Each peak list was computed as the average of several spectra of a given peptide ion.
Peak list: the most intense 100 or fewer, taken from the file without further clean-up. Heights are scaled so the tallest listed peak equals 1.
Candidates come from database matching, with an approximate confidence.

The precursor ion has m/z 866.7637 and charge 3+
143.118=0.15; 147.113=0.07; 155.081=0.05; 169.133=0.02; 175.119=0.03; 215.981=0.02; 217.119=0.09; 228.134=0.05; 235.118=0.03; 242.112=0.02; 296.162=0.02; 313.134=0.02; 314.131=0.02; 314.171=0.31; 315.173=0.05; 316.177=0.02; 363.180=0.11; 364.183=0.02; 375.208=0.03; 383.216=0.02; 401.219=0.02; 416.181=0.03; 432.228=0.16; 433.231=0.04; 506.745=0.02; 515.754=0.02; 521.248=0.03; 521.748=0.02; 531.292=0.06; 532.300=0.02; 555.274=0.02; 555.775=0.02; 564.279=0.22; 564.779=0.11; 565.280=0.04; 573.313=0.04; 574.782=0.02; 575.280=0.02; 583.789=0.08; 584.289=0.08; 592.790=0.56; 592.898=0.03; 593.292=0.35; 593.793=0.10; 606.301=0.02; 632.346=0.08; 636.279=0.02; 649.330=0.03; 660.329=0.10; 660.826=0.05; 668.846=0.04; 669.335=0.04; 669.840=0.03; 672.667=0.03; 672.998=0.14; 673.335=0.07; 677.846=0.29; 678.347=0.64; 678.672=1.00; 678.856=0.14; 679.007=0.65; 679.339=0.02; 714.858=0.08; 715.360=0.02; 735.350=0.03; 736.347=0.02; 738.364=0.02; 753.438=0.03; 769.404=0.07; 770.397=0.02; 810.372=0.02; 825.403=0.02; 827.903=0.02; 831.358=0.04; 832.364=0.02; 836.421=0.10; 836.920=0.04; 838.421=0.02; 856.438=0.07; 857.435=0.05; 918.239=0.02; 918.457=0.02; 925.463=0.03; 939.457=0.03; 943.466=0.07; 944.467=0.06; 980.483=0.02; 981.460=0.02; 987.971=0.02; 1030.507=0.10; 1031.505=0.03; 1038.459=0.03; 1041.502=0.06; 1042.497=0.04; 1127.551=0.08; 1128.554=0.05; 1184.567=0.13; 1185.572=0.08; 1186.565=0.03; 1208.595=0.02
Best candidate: M[+15.9949]ISLFDM[+15.9949]FKVGIGPSSSHTVGPMK
Confidence: confident, 99%
PTMs: oxidation on M1 and oxidation on M7 | Calculated monoisotopic mass: 2597.2692 Da | Explained intensity: 42% | Bonds covered: 13 of 23 | Protein: L-serine dehydratase 1 (sdaA, P16095) | Residues: 1-24 | Residues the ladder does not order: M1-V10, P22-M23
Labelled peaks: 147.113 [y1] | 228.134 [internal GIG] | 242.112 [internal GPS] | 375.208 [y3] | 432.228 [y4] | 433.231 [y4 isotope] | 506.745 [y10-18^2+] | 515.754 [y10^2+] | 531.292 [y5] | 532.300 [y5 isotope] | 555.274 [y11-18^2+] | 555.775 [y11-17^2+] | 564.279 [y11^2+] | 564.779 [y11^2+ isotope] | 565.280 [y11^2+ 2nd isotope] | 583.789 [y12-18^2+] | 584.289 [y12-18^2+ isotope] | 592.790 [y12^2+] | 593.292 [y12^2+ isotope] | 593.793 [y12^2+ 2nd isotope] | 632.346 [y6] | 649.330 [y13^2+] | 668.846 [y14-18^2+] | 669.335 [y14-17^2+] | 669.840 [y14-17^2+ isotope] | 677.846 [y14^2+] | 769.404 [y7] | 770.397 [y7 isotope] | 838.421 [y8-18] | 856.438 [y8] | 857.435 [y8 isotope] | 925.463 [y9-18] | 943.466 [y9] | 944.467 [y9 isotope] | 1030.507 [y10] | 1031.505 [y10 isotope] | 1127.551 [y11] | 1128.554 [y11 isotope] | 1184.567 [y12] | 1185.572 [y12 isotope] | 1186.565 [y12 2nd isotope]

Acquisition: The specimen is from Escherichia coli. Spectra were acquired by HCD fragmentation.